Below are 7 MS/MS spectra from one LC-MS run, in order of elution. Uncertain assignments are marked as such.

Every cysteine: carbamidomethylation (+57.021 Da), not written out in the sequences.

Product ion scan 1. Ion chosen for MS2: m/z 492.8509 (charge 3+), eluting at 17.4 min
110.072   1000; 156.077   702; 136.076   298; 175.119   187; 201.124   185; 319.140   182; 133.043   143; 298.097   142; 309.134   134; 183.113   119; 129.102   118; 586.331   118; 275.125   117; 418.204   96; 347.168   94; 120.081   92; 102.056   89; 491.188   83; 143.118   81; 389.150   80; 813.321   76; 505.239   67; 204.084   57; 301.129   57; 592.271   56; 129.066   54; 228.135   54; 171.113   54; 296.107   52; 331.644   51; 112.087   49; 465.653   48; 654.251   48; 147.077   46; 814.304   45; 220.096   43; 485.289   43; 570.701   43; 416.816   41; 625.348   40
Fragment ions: 102.06 a1; 110.07 imm(H); 133.04 imm(C(cam)); 136.08 imm(Y); 156.08 y1; 201.12 a2; 298.10 internal HC; 301.13 y2-H2O; 319.14 y2; 416.82 y9+++; 491.19 y4; 570.70 b9-H2O++; 654.25 y5
Ranking:
1) EVHCHCYGDYH - 0.70

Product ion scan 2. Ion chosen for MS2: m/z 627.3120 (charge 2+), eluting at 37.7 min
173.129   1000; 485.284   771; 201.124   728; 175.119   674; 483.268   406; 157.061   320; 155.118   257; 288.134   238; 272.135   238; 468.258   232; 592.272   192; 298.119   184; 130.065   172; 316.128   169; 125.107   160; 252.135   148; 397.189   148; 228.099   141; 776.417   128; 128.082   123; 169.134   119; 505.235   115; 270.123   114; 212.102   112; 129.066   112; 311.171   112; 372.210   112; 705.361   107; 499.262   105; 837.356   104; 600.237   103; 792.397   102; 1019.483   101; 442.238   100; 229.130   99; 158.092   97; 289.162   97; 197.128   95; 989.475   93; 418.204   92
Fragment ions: -
Ranking: unknown

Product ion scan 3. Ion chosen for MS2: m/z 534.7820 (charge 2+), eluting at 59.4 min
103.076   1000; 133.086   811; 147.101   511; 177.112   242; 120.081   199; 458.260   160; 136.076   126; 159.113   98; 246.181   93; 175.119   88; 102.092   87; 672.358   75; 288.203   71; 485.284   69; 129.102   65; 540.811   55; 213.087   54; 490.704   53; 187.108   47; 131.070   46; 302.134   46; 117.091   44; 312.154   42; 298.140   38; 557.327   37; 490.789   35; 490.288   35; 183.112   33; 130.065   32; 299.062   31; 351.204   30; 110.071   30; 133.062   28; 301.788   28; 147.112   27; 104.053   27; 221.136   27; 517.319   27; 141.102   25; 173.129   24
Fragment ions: 129.10 y1-H2O; 147.11 y1; 183.11 a2; 246.18 y2; 298.14 b3; 458.26 y4; 557.33 y5; 672.36 y6
Ranking:
1) [Gln->pyro-Glu]-QVSVDVPDVK - 0.90
Intensity explained: 12% | Bonds covered: 6 of 9 | Order taken from the database: Q1-S3, P7-D8

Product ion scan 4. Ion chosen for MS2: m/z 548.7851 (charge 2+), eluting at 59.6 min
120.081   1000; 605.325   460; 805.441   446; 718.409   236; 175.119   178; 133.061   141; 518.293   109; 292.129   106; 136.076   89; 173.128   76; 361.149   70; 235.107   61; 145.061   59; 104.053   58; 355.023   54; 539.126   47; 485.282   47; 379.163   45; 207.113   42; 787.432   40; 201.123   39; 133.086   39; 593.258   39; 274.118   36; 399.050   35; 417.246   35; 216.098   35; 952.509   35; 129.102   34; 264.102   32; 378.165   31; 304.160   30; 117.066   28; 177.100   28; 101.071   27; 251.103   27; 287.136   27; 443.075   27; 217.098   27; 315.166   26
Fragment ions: 117.07 a2; 120.08 imm(F); 145.06 b2; 173.13 internal SL-CO; 175.12 y1; 201.12 internal SL; 207.11 internal FS-CO; 217.10 internal FS-H2O; 235.11 internal FS; 274.12 b3-H2O; 287.14 y2-NH3; 292.13 b3; 304.16 y2; 361.15 b4-H2O; 379.16 b4; 417.25 y3; 518.29 y4; 605.33 y5; 718.41 y6; 787.43 y7-H2O; 805.44 y7; 952.51 y8
Ranking:
1) SGFSLSTIER - 0.99
Intensity explained: 80% | Bonds covered: 8 of 9 | Order taken from the database: S1-G2

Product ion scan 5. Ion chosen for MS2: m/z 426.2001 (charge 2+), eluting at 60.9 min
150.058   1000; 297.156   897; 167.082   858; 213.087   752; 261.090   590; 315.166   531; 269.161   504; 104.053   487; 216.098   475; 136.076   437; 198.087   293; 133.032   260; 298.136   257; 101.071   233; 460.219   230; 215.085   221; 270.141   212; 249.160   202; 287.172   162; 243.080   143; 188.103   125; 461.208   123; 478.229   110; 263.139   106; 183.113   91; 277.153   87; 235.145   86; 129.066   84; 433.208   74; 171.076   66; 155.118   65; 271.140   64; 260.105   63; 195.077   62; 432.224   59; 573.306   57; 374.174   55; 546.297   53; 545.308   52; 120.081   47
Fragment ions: -
Ranking: no reliable match

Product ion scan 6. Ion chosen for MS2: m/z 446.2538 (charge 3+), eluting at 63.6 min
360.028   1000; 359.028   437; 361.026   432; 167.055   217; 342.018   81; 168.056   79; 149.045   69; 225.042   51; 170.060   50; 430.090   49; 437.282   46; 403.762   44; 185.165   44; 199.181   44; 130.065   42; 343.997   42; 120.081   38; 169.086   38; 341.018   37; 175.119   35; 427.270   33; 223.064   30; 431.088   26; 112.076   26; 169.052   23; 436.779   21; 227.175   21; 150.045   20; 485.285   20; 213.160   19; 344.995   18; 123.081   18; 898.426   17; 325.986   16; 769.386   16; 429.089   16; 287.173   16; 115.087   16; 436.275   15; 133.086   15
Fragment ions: 199.18 a2; 227.18 b2; 769.39 y7; 898.43 y8
Ranking:
1) LLVLEAADHLDK - 0.70

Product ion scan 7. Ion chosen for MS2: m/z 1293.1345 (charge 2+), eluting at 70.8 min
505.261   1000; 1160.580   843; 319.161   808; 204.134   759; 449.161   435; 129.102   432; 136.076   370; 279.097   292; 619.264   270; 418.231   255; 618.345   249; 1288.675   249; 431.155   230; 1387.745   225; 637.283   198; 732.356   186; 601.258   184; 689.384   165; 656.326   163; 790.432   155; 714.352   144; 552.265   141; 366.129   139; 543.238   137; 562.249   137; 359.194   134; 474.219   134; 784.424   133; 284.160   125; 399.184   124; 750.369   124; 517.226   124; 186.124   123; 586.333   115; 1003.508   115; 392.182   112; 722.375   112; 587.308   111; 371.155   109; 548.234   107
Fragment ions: 129.10 y1-H2O; 136.08 imm(Y); 186.12 y2-H2O; 204.13 y2; 279.10 b2; 319.16 y3; 359.19 internal STLG; 366.13 b3; 371.16 internal PSGE; 418.23 y4; 505.26 y5; 543.24 internal PSGETA; 562.25 b5-H2O; 618.35 y6; 637.28 b6; 689.38 y7; 722.38 a7; 732.36 b7-H2O; 750.37 b7; 790.43 y8; 1003.51 y20++; 1160.58 y12; 1288.68 y13; 1387.75 y14
Ranking:
1) YDSTLGIFDADVKPSGETAISVDGK - 0.99
Intensity explained: 73% | Bonds covered: 15 of 24 | Order taken from the database: Y1-D2, T4-L5, F8-D11, P14-E17, G24-K25

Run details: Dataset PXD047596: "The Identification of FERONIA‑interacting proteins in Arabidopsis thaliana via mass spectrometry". The biological source of the sample is Arabidopsis thaliana. Cleavage enzyme: trypsin. Fragmentation by HCD; spectra measured on Q Exactive HF-X.